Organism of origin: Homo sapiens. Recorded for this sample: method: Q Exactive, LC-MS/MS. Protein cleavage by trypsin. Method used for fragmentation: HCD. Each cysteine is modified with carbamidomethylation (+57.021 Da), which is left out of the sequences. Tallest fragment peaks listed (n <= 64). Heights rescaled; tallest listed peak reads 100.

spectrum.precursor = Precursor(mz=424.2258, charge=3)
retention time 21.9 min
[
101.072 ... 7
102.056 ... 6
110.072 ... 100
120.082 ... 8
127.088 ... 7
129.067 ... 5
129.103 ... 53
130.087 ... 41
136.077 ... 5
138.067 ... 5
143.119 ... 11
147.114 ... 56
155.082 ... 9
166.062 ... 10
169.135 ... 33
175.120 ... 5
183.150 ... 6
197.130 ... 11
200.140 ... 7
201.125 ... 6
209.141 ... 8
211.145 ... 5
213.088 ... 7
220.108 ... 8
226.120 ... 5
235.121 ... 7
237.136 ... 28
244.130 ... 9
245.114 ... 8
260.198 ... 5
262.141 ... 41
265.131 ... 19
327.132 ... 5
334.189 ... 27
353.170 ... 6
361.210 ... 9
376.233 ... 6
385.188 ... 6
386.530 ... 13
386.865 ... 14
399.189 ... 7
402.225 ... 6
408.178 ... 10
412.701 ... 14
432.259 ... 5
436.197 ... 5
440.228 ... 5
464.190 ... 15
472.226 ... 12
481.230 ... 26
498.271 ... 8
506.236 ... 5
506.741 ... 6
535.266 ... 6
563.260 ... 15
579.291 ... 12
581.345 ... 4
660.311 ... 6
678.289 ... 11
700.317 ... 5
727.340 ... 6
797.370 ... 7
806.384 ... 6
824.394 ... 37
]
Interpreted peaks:
* 147.11 = y1
* 262.14 = y2
* 361.21 = y3
* 498.27 = y4
* 727.34 = y6
* 824.39 = y7
* 412.70 = y7^2
* 481.23 = y8^2
* 579.29 = y10^2
* 386.53 = y10^3
* 211.15 = b2
* 129.10 = y1-H2O
* 130.09 = y1-NH3
* 244.13 = y2-H2O
* 245.11 = y2-NH3
* 806.38 = y7-H2O
* 472.23 = y8-H2O^2
* 183.15 = a2
* 169.14 = internal PV-CO
* 197.13 = internal PV
* 209.14 = internal VH-CO
* 235.12 = internal HP
* 237.14 = internal VH
* 327.13 = internal PND
* 334.19 = internal PVH
* 464.19 = internal HPND
* 563.26 = internal PNDHV
* 660.31 = internal PVHPND
* 678.29 = internal PNDHVN(deam)
* 110.07 = imm(H)
* 386.87 = y10^3 13C
Proposed sequence: IPVHPNDHVN(deam)K
Confidence in the match: very high
Modified residues: deamidation on N10
Cleavages seen: 9 of 10
From protein: Fumarate hydratase, mitochondrial (FH, P07954)
Organism: Homo sapiens
Order not fixed by the main ion series: N6-D7